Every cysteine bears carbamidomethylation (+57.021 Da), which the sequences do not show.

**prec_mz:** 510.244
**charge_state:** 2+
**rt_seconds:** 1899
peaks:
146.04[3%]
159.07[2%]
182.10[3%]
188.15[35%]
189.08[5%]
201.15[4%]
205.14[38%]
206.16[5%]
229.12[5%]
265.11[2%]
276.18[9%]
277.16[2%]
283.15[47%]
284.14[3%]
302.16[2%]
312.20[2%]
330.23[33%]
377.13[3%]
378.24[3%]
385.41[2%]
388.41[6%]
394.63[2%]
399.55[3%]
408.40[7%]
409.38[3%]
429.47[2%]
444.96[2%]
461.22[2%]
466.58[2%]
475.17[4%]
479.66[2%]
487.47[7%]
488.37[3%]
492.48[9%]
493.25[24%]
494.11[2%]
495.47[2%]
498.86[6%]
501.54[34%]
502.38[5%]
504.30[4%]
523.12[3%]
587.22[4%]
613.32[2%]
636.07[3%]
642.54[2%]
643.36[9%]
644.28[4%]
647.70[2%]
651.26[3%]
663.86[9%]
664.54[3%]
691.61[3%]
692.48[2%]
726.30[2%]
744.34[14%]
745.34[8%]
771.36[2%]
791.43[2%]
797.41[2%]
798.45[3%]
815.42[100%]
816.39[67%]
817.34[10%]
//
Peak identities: 159.07 (immonium W), 188.15 (y1-NH3), 201.15 (a2), 205.14 (y1), 229.12 (b2), 276.18 (y2), 377.13 (y3), 501.54 (precursor-H2O(2+)), 643.36 (b5), 644.28 (b5+i), 744.34 (b6), 745.34 (b6+i), 791.43 (y6), 797.41 (b7-H2O), 798.45 (b7-NH3), 815.42 (b7), 816.39 (b7+i)
Hits:
* LDREETAW, probability 99%
Explained intensity: 57%
Bond coverage: 4 of 7
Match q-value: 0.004
From protein: Cadherin-11 (CDH11, P55287)
Position in protein: 446-453
Organism: Homo sapiens
Order not shown by the fragments: L1-D2, R3-E5

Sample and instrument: The sample material stems from Homo sapiens. Experimental condition: method: Orbitrap Fusion Lumos, chymotrypsin digest, CID. Proteolysis: chymotrypsin. Acquired with CID fragmentation. Expect fragment mass errors of up to 0.5 m/z.